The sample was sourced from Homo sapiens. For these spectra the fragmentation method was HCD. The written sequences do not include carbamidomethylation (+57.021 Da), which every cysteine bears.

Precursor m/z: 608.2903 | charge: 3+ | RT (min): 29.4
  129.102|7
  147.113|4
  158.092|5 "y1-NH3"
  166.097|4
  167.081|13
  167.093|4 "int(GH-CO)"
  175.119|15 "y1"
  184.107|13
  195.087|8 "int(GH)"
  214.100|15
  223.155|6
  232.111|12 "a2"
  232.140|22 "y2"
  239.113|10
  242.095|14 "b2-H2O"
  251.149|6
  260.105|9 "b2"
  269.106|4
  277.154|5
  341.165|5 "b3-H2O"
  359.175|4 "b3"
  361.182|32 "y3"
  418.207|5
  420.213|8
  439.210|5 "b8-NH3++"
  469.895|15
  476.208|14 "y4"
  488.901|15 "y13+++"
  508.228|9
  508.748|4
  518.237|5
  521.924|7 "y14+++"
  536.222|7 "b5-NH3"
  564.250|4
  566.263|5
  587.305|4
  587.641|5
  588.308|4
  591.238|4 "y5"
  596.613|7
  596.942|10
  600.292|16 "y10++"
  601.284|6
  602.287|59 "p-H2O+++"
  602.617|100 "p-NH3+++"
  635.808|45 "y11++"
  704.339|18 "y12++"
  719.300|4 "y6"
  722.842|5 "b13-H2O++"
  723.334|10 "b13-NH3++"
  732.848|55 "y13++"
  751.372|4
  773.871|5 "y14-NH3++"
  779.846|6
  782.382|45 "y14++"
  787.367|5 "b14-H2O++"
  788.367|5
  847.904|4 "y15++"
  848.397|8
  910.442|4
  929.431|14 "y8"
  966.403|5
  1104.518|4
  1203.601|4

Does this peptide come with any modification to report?
Negative.

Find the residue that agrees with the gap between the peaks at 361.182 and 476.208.
Gap: 115.026 | Match: aspartate (D) | Residue mass: 115.027

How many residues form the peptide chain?
The peptide is 16 residues long.

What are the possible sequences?
QMVGHANRPLQDDEGR
Confidence: near certain, 99%